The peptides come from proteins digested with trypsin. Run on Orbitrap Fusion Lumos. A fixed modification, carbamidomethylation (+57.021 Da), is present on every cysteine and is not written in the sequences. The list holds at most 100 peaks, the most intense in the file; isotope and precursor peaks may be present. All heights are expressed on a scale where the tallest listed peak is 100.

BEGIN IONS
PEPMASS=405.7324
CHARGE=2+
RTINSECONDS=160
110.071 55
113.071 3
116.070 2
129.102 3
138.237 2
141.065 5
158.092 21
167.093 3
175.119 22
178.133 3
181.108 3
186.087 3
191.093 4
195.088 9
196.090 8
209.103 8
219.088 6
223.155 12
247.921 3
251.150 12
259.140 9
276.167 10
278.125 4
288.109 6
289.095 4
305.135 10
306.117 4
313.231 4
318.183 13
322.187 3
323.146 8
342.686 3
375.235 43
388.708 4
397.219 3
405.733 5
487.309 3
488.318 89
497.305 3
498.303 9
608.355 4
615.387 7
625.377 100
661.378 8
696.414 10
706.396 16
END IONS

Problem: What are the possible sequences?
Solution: {"NAHLVTR": "near certain, 99%"}

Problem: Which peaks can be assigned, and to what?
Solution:
ion	m/z
y5	625.377
y4	488.318
imm H	110.071
y3	375.235
y1	175.119
a2	158.092
internal HL	251.150
internal HL-CO	223.155
y6	696.414
b3-H2O	305.135
y2	276.167
y2-NH3	259.140
b3	323.146
internal AH	209.103
precursor++	405.733
y5-NH3	608.355
b3-NH3	306.117
precursor-NH3++	397.219
internal AH-CO	181.108
internal AHL	322.187
b2	186.087

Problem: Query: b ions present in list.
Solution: b2 and b3.

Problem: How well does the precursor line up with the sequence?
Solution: The calculated value is m/z 405.7327, and the resulting error is -0.7 ppm.

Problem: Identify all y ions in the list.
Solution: y1, y2, y3, y4, y5 and y6.